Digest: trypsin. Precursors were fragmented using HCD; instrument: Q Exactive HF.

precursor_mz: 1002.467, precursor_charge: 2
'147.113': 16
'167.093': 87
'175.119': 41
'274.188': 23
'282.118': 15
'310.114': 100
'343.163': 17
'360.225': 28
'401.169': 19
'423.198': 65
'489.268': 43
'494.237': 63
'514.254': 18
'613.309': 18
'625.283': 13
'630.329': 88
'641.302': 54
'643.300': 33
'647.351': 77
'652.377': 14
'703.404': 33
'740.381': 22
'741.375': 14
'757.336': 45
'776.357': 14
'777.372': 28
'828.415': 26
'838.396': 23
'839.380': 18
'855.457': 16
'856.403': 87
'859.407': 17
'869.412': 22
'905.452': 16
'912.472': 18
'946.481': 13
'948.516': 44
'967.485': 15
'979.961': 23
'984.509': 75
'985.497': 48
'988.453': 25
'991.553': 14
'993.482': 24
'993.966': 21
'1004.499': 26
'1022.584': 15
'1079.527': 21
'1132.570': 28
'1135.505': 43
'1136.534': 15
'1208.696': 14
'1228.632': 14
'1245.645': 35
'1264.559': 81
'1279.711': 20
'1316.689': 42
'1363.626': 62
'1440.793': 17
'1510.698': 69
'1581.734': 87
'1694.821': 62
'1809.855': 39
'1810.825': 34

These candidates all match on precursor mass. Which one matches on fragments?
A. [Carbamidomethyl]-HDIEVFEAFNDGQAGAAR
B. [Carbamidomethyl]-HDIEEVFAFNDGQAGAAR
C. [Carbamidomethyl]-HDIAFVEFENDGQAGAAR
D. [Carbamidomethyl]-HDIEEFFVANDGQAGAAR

C. Tally of matched b and y ions: 8 for A, 8 for B, 17 for C and 8 for D.

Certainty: probable, 90%
Annotated peaks: 167.093 [a1], 175.119 [y1], 282.118 [a2], 310.114 [b2], 423.198 [b3], 494.237 [b4], 613.309 [y7-NH3], 630.329 [y7], 641.302 [b5], 740.381 [b6], 859.407 [y9], 869.412 [b7], 988.453 [y10], 993.966 [precursor-NH3²⁺], 1135.505 [y11], 1264.559 [y12], 1363.626 [y13], 1510.698 [y14], 1581.734 [y15], 1694.821 [y16], 1809.855 [y17]